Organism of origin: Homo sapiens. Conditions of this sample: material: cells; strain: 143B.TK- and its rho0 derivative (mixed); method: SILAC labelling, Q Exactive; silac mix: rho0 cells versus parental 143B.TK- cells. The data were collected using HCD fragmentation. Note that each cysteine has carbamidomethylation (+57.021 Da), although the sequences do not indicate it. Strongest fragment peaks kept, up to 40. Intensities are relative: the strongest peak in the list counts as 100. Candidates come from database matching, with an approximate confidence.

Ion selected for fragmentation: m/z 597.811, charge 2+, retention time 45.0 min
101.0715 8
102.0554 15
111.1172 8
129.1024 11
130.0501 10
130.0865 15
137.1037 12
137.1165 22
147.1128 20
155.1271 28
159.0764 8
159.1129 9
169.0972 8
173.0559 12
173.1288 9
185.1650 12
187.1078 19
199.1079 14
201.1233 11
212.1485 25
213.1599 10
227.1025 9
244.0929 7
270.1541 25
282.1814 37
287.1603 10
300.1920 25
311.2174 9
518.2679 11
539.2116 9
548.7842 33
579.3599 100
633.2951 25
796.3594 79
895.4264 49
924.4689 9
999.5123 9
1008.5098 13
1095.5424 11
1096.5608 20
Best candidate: VSIVYDQQSR (confidence 99%)
Molecular formula: C51H83N15O18
Theoretical neutral mass: 1193.6041 Da
Matched intensity: 38%
Protein's organism: Homo sapiens
Neutral mass: 1193.607 Da
Peak assignments:
101.0715 8 Imm-Q
102.0554 15 n/a
111.1172 8 n/a
129.1024 11 n/a
130.0501 10 n/a
130.0865 15 n/a
137.1037 12 n/a
137.1165 22 n/a
147.1128 20 n/a
155.1271 28 n/a
159.0764 8 n/a
159.1129 9 a2
169.0972 8 b2-H2O
173.0559 12 n/a
173.1288 9 n/a
185.1650 12 n/a
187.1078 19 b2
199.1079 14 n/a
201.1233 11 n/a
212.1485 25 n/a
213.1599 10 n/a
227.1025 9 n/a
244.0929 7 n/a
270.1541 25 n/a
282.1814 37 b3-H2O
287.1603 10 n/a
300.1920 25 b3
311.2174 9 n/a
518.2679 11 y4
539.2116 9 n/a
548.7842 33 n/a
579.3599 100 n/a
633.2951 25 y5
796.3594 79 y6
895.4264 49 y7
924.4689 9 n/a
999.5123 9 n/a
1008.5098 13 y8
1095.5424 11 y9
1096.5608 20 n/a